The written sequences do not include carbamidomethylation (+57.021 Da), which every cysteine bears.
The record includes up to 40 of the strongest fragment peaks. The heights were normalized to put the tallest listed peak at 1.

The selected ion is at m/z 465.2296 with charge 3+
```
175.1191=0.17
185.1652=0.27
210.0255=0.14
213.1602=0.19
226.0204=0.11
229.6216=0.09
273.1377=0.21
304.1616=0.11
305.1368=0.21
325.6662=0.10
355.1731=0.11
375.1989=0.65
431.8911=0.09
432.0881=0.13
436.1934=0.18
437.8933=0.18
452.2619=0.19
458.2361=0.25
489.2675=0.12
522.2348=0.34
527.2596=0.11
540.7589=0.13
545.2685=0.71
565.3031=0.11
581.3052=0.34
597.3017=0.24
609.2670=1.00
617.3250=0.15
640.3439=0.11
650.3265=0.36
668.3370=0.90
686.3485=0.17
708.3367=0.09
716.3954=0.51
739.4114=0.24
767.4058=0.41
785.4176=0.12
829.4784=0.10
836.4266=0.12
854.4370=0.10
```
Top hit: EAIRESVSM[+15.9949]AER, probability 0.99
Elemental formula: C55H96N18O22S
Calculated mass: 1392.6667 Da
Precursor mass error: +0.2 ppm
Share of listed intensity explained: 66%
Bonds covered: 8 of 11
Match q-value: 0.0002
Protein match: Cell division protein FtsA (ftsA-2, Q3Z8S0)
Position in protein: 54-65
Taxon: Dehalococcoides mccartyi
Observed mass: 1392.667 Da
Order taken from the database: E1-A2, R4-S6
Matched peaks: {"y1": 175.12, "y5-CH4SO²⁺": 273.14, "y2": 304.16, "y5²⁺": 305.14, "y3": 375.20, "b4-H2O": 452.26, "y4-CH4SO": 458.24, "y4": 522.23, "y9²⁺": 540.76, "y5-CH4SO": 545.27, "y10-CH4SO²⁺": 565.30, "b5-H2O": 581.31, "y10²⁺": 597.30, "y5": 609.27, "b6-H2O": 668.34, "b6": 686.35, "y6": 708.34, "b7-H2O": 767.41, "b7": 785.42, "b8-H2O": 854.44}
Probable second peptide in the scan: VLVQAGVDK (2+, m/z 464.78): b2 213.16, y5 489.27, y6 617.33, y7 716.40, y8 829.48

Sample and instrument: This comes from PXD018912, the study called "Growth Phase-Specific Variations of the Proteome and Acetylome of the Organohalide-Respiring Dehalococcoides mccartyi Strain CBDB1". Source species: Dehalococcoides mccartyi CBDB1. Protease used: trypsin.